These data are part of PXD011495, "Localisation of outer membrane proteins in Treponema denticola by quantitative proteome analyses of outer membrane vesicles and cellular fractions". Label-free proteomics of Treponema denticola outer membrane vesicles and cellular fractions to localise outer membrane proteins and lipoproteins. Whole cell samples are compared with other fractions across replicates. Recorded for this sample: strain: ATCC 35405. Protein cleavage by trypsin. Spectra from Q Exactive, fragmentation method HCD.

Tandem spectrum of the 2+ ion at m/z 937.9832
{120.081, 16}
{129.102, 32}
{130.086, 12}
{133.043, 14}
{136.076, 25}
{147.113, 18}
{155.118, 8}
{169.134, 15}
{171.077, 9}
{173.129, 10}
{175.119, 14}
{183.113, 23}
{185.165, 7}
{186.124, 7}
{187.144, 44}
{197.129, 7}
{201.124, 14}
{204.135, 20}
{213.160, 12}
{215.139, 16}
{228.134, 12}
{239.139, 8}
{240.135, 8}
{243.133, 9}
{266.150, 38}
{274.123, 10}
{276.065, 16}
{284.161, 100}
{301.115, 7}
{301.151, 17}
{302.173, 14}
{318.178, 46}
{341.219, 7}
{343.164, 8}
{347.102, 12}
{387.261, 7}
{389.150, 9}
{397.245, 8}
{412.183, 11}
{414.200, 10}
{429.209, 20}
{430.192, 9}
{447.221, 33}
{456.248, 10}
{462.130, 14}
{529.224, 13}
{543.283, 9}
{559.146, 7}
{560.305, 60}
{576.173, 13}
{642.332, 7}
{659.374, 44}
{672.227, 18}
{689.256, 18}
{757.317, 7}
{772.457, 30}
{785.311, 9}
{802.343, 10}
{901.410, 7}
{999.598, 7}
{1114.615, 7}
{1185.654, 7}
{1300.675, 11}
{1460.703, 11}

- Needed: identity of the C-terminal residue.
  Lysine (K).

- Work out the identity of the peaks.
  - 129.10: y1-H2O
- 130.09: y1-NH3
- 133.04: imm. C(cam)
- 147.11: y1
- 173.13: a2
- 183.11: b2-H2O
- 185.17: internal-IV-CO
- 186.12: y2-H2O
- 187.14: internal-TI-CO
- 197.13: internal-TI-H2O
- 201.12: b2
- 204.14: y2
- 213.16: internal-IV
- 215.14: internal-TI
- 228.13: internal-NI
- 243.13: internal-LE
- 274.12: internal-IC[Carbamidomethyl]
- 276.07: internal-C[Carbamidomethyl]D
- 284.16: b3-H2O
- 301.12: internal-ADN
- 301.15: y3-NH3
- 302.17: b3
- 318.18: y3
- 341.22: internal-NII
- 343.16: internal-DNI
- 347.10: internal-C[Carbamidomethyl]DA
- 389.15: internal-IC[Carbamidomethyl]D
- 397.25: b4-H2O
- 414.20: internal-ADNI
- 429.21: y4-H2O
- 430.19: y4-NH3
- 447.22: y4
- 456.25: internal-DNII
- 462.13: internal-C[Carbamidomethyl]DAD
- 543.28: y5-NH3
- 560.31: y5
- 642.33: y12-NH3++
- 659.37: y6
- 772.46: y7
- 1114.62: y10
- 1185.65: y11
- 1300.68: y12
- 1460.70: y13

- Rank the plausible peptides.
  ISTIC[Carbamidomethyl]DADNIIVLENGK
P(correct): 99%
Other contenders: none found

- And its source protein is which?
  ABC transporter, ATP-binding/permease protein (TDE_2782, Q73IZ5), residues 549 to 565.